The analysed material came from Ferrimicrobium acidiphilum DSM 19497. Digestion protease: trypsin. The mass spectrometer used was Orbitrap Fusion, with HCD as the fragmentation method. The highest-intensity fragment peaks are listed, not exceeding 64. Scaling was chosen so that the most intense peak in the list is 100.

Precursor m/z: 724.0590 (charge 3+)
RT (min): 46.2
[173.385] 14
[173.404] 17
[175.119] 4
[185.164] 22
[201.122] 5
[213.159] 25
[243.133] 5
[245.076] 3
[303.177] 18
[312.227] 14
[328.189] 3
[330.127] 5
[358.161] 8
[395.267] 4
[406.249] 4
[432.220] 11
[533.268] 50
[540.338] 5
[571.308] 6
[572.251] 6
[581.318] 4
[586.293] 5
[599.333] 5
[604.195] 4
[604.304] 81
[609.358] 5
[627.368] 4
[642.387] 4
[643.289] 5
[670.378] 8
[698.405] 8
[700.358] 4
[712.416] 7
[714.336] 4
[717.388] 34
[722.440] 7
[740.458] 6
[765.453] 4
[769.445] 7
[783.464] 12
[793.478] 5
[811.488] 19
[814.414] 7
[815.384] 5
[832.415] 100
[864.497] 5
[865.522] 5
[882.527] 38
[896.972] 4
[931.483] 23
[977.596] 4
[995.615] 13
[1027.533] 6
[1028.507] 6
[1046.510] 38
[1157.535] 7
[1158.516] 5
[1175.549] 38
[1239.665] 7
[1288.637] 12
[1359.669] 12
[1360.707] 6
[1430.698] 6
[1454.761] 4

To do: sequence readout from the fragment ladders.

The precursor's neutral mass is 2169.155 Da, given m/z 724.0590 and charge 3+.

y series, C-terminal end first, starting from the mass of water plus a proton (19.018):
y1 175.119: +156.101 = R
y ion 303.177: +128.058 = a mass that would fit Q, or A + G
y ion 432.220: +129.043 = E
y ion 533.268: +101.048 = T
y ion 604.304: +71.036 = A
y ion 717.388: +113.084 = L/I
y ion 832.415: +115.027 = D
y ion 931.483: +99.068 = V
y ion 1046.510: +115.027 = D
y ion 1175.549: +129.039 = E
y ion 1288.637: +113.088 = L/I
y ion 1359.669: +71.032 = A
y ion 1430.698: +71.029 = A
Difference between MH+ and the last y ion: 739.46 = residues left unassigned

Reading the b ions from the N-terminus, with a proton (1.007) as the start:
b2 213.159: +212.152 = a mass that would fit L/I + V
b3 312.227: +99.068 = V
b5 540.338: +228.111 = a mass that would fit D + L/I, or E + V, or M + P
b6 627.368: +87.030 = S
b7 740.458: +113.090 = L/I
b8 811.488: +71.030 = A
b9 882.527: +71.039 = A
b10 995.615: +113.088 = L/I

That gives [212.152 Da]V[228.111 Da]SLAALEDVDLATE[128.058 Da]R; these steps do not settle the rest. Leu and Ile weigh the same, so both are written L.

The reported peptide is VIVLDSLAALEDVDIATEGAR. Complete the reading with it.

VI weighs 212.152, for the gap of 212.152.
LD weighs 228.111, for the gap of 228.111.
GA weighs 128.059, for the gap of 128.058.
Peptide mass: 2169.153 Da (calculated).

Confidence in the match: almost certain, 99%
Ion assignments: 175.12 -> y1; 185.16 -> a2; 201.12 -> internal SL; 213.16 -> b2; 243.13 -> internal LE; 245.08 -> internal ED; 303.18 -> y3; 312.23 -> b3; 328.19 -> internal VLD; 330.13 -> internal DVD; 358.16 -> internal LED; 432.22 -> y4; 533.27 -> y5; 540.34 -> b5; 586.29 -> y6-18; 604.30 -> y6; 609.36 -> b6-18; 627.37 -> b6; 700.36 -> y7-17; 717.39 -> y7; 722.44 -> b7-18; 740.46 -> b7; 793.48 -> b8-18; 811.49 -> b8; 815.38 -> y8-17; 832.42 -> y8; 882.53 -> b9; 931.48 -> y9; 977.60 -> b10-18; 995.62 -> b10; 1027.53 -> y20-17^2+; 1028.51 -> y10-18; 1046.51 -> y10; 1157.54 -> y11-18; 1158.52 -> y11-17; 1175.55 -> y11; 1288.64 -> y12; 1359.67 -> y13; 1430.70 -> y14